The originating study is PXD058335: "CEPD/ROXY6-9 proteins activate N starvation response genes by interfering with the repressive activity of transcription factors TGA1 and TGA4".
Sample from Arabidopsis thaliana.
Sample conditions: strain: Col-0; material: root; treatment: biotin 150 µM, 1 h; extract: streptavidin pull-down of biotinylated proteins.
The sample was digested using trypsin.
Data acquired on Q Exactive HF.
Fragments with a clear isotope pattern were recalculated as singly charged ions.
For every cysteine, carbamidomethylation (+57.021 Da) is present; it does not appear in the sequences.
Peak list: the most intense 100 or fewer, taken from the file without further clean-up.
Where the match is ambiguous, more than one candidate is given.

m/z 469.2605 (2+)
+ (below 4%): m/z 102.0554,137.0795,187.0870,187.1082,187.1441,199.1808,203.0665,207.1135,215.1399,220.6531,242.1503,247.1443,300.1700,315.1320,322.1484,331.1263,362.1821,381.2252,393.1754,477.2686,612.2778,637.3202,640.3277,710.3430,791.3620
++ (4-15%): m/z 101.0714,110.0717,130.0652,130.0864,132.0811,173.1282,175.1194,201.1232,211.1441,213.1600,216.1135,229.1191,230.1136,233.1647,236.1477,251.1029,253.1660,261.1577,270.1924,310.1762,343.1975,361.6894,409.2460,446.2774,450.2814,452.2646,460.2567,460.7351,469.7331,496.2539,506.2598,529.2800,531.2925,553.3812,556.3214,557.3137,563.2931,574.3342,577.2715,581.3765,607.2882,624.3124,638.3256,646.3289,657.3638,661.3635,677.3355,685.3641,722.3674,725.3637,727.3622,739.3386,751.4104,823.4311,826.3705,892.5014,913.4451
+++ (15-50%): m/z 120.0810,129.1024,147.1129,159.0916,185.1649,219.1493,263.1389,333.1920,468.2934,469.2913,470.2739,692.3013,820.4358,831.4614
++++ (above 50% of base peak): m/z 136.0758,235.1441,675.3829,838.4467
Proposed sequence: VYTQLWK
Confidence: 0.99
Modified residues: none; Molecular formula: C46H68N10O11; Calculated mass: 936.5069 Da; Precursor error: -0.5 ppm; Intensity explained: 48%; Cleavages seen: 6 of 6; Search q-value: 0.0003; Order not shown by the fragments: none
Annotated peaks: y1 (147.1129), y2 (333.1920), y3 (446.2774), y4 (574.3342), y5 (675.3829), y6 (838.4467), b2 (263.1389), y1-H2O (129.1024), y1-NH3 (130.0864), y4-H2O (556.3214), y4-NH3 (557.3137), y6-H2O (820.4358), a2 (235.1441), p-H2O²⁺ (460.2567), TQ internal (230.1136), QL internal (242.1503), LW internal (300.1700), TQL internal (343.1975), YTQ internal (393.1754), YTQL internal (506.2598), TQLW internal (529.2800), imm(Q) (101.0714), imm(Y) (136.0758), imm(W) (159.0916), imm(Y)+i (137.0795), a2+i (236.1477)